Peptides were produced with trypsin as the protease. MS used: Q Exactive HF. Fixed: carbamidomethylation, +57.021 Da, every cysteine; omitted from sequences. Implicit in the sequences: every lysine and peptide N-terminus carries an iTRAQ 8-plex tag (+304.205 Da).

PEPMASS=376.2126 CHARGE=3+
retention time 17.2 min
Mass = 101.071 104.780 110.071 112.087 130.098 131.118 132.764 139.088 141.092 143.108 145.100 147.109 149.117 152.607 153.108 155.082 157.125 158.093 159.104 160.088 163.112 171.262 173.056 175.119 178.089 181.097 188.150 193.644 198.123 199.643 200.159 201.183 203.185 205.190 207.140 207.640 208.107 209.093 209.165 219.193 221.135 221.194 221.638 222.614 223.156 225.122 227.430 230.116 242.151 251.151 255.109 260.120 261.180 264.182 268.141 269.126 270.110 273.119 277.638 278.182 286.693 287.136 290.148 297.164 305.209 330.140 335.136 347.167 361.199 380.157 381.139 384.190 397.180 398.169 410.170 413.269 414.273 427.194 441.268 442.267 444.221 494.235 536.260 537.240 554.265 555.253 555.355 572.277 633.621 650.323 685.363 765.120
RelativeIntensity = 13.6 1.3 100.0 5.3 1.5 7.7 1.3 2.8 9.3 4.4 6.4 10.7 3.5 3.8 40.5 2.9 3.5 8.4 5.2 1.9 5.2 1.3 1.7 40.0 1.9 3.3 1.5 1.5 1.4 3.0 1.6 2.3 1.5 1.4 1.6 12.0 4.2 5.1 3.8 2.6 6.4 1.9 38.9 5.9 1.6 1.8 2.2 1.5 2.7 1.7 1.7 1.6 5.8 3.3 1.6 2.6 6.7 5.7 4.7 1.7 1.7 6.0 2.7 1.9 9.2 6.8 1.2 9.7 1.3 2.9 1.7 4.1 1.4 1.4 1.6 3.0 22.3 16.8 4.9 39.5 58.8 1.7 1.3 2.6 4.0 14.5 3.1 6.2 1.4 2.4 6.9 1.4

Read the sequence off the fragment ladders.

Precursor neutral mass is 1125.616 Da (m/z 376.2126, charge state 3+).

Series: y; read from: C-terminus; start: water plus a proton (19.018):
y1 175.119: +156.101 = R
y2 290.148: +115.029 = D
y3 347.167: +57.019 = G
y4 444.221: +97.054 = P
y5 572.277: +128.056 = Q
y6 685.363: +113.086 = L/I
End of the y ladder to MH+: 441.26 = H with the terminal +304.21

b-ion ladder, read starting at the N-terminus, from a single proton (1.007):
b1 442.267: +441.260 = H with the terminal +304.21
b2 555.355: +113.088 = L/I

Peptide: HLQPGDR | calculated mass: 1125.620 Da. These steps cannot tell L from I.

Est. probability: 99%
Peaks accounted for:
- 101.071: Q immonium
- 110.071: H immonium
- 112.087: R-NH3 immonium
- 155.082: internal PG
- 158.093: y1-NH3+
- 173.056: internal GD
- 175.119: y1+
- 221.638: b1++
- 222.614: y4++
- 242.151: internal LQ
- 270.110: internal PGD
- 273.119: y2-NH3+
- 277.638: y5-H2O++
- 278.182: b2++
- 290.148: y2+
- 330.140: y3-NH3+
- 347.167: y3+
- 398.169: internal QPGD
- 414.273: a1+
- 427.194: y4-NH3+
- 442.267: b1+
- 444.221: y4+
- 554.265: y5-H2O+
- 555.253: y5-NH3+
- 555.355: b2+
- 572.277: y5+
- 685.363: y6+